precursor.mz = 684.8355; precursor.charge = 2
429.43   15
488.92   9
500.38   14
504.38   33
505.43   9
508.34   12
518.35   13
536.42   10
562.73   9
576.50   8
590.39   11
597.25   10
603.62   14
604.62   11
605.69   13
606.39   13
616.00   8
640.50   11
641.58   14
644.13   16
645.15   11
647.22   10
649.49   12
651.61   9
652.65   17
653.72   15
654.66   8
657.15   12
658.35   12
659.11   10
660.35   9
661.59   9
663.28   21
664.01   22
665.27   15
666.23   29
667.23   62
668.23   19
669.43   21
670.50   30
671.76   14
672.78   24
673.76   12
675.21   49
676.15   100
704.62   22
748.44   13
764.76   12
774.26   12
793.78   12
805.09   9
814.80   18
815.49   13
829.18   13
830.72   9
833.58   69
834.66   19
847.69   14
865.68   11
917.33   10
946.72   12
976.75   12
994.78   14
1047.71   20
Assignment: ASYTIETVEAER
ID confidence: confident, 99%
Chemical formula: C58H93N15O23
Theoretical neutral mass: 1367.6569 Da
Cleavages seen: 6 of 11
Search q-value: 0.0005
Organism: Selaginella moellendorffii
Precursor neutral mass: 1367.656 Da
Residues whose order the peaks leave open: A1-Y3, E9-R12
Annotated peaks: 504.38 is y4+; 505.43 is y4+ 13C; 508.34 is a5+; 518.35 is b5-H2O+; 536.42 is b5+; 603.62 is y5+; 676.15 is prec-H2O++; 704.62 is y6+; 748.44 is b7-H2O+; 833.58 is y7+; 834.66 is y7+ 13C; 865.68 is b8+; 946.72 is y8+; 1047.71 is y9+

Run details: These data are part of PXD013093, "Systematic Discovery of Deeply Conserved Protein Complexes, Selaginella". Sample species: Selaginella moellendorffii. Recorded for this sample: run type: fraction series; material: green tissue; extract: native protein extract, size exclusion chromatography; fraction: SEC fraction 06. Enzyme: trypsin. Instrument of acquisition: Orbitrap Fusion Lumos. Fragment m/z values are accurate only to about 0.5.